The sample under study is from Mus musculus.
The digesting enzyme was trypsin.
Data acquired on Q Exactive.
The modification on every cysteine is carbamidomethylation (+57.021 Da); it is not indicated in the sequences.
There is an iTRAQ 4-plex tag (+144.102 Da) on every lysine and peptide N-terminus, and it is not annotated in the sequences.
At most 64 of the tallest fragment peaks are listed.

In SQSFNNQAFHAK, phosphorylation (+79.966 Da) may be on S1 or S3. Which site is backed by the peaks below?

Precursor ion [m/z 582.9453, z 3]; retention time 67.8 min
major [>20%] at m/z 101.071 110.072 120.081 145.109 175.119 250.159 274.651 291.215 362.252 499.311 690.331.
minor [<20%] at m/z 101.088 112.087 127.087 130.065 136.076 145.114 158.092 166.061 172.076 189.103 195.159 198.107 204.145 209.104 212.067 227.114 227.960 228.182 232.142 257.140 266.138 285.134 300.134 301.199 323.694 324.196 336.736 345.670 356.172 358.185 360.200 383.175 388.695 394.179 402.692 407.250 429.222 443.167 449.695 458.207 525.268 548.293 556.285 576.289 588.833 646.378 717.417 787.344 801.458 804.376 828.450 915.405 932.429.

Checked against b1 at 232.142 and b2 at 360.200: S3 fits, no fit for S1. It sits on S3: SQS(+79.97)FNNQAFHAK.

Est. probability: 99%
Fragment annotation: 101.071 = imm. Q, 110.072 = imm. H, 120.081 = imm. F, 145.109 = intact tag, 204.145 = a1, 209.104 = internal-HA, 232.142 = b1, 250.159 = y3++, 257.140 = internal-FH-CO, 285.134 = internal-FH, 291.215 = y1, 323.694 = y4++, 356.172 = internal-AFH, 360.200 = b2, 362.252 = y2, 429.222 = b3-H3PO4, 499.311 = y3, 576.289 = b4-H3PO4, 646.378 = y4, 690.331 = b5-H3PO4, 717.417 = y5, 804.376 = b6-H3PO4, 828.450 = y6-NH3, 932.429 = b7-H3PO4